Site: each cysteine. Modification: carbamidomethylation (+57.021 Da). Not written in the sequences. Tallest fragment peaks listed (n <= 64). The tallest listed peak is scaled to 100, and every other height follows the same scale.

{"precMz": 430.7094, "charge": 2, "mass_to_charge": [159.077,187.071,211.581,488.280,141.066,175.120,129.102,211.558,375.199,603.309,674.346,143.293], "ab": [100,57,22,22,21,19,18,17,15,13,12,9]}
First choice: DAADLAER - 0.99
Formula: C34H57N11O15; Intensity explained: 73%; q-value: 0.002; Protein's organism: Cupriavidus necator; Measured neutral mass: 859.404 Da
Labelled peaks:
| m/z | ion |
|---|---|
| 159.077 | a2 |
| 175.120 | y1 |
| 187.071 | b2 |
| 375.199 | y3 |
| 488.280 | y4 |
| 603.309 | y5 |
| 674.346 | y6 |

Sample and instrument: The sample was obtained from Cupriavidus necator H16. Biotinylated promoter DNA on streptavidin magnetic beads pulled down proteins from French-press lysates. Eluates were separated by SDS-PAGE, then in-gel reduced, alkylated and trypsin-digested, and desalted on C18 StageTips. Analysis used a 50 cm C18 nanoLC column on a Q Exactive HF, DDA top10 HCD. Recorded for this sample: strain: Re2058/pCB113 (derived from H16); material: promoter pull-down eluate from crude protein extract; medium: mineral salts medium with canola oil and urea; treatment: promoter DNA pull-down. Digest: trypsin. Instrument used: Q Exactive HF. Fragment peaks have been charge-reduced to 1+ wherever their charge could be determined.